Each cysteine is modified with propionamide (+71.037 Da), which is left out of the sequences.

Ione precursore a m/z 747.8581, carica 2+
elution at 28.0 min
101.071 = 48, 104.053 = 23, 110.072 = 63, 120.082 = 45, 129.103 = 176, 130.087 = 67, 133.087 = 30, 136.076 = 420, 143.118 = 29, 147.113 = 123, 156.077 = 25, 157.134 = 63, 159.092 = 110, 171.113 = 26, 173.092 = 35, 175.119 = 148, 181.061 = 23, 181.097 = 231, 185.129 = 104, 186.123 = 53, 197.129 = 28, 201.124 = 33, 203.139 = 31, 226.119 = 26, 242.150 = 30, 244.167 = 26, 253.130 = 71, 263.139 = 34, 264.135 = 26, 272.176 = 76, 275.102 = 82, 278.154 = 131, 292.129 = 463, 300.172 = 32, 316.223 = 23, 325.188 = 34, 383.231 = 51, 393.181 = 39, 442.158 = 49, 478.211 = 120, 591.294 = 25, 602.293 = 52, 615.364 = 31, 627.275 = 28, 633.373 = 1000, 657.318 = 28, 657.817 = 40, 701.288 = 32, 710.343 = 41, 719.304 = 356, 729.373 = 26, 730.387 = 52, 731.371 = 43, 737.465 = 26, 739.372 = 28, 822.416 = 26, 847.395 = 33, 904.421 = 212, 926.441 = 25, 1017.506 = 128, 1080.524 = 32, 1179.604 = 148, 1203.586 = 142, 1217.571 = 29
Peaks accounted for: y1 +K = 147.11 | y2 +M = 278.15 | y3 +D = 393.18 | y6 +PND = 719.30 | y7 +K = 847.40 | y8 +G = 904.42 | y9 +L = 1017.51 | y10 +W = 1203.59 | y10²⁺ = 602.29 | b2 +YQ = 292.13 | b3 +W = 478.21 | b4 +L = 591.29 | b10 = 1217.57 | y1-H2O = 129.10 | y1-NH3 = 130.09 | y6-H2O = 701.29 | y11-H2O²⁺ = 657.32 | y11-NH3²⁺ = 657.82 | b2-NH3 = 275.10 | a2 = 264.14 | LG-CO internal = 143.12 | LG internal = 171.11 | GK internal = 186.12 | WL-CO internal = 272.18 | WL internal = 300.17 | PNDD internal = 442.16 | immonium Q = 101.07 | immonium M = 104.05 | immonium Y = 136.08 | immonium W = 159.09
Leading candidate: YQWLGKPNDDMK [99%]
Mods: none | Chemical formula: C67H99N17O20S | Calculated mass: 1493.6973 Da | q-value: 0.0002 | Neutral mass: 1493.702 Da | Order taken from the database: Y1-Q2, P7-D9

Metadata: The digestion used trypsin. Run on Q Exactive.